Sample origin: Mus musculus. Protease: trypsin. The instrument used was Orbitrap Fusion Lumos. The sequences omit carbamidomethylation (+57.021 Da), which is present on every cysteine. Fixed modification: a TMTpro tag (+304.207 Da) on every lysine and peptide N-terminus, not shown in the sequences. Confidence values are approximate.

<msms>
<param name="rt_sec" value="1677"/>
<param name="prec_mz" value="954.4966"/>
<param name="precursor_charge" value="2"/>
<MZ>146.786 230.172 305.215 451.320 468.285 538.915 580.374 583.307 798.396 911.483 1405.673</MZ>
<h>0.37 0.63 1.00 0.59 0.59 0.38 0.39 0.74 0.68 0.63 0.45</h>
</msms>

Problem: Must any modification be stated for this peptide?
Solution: No modifications to list.

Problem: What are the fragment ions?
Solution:
m/z 451.320: y1
m/z 468.285: b1
m/z 583.307: b2
m/z 798.396: b4
m/z 911.483: b5
m/z 305.215: intact tag

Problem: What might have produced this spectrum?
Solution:
1. YDSQLSSNEEK, confident, 99%

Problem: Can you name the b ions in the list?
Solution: b1, b2, b4 and b5.

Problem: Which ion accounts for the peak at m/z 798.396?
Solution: Identity of m/z 798.396: b4 - the first 4 residues (YDSQ), charge 1+.

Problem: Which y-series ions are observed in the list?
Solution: y1.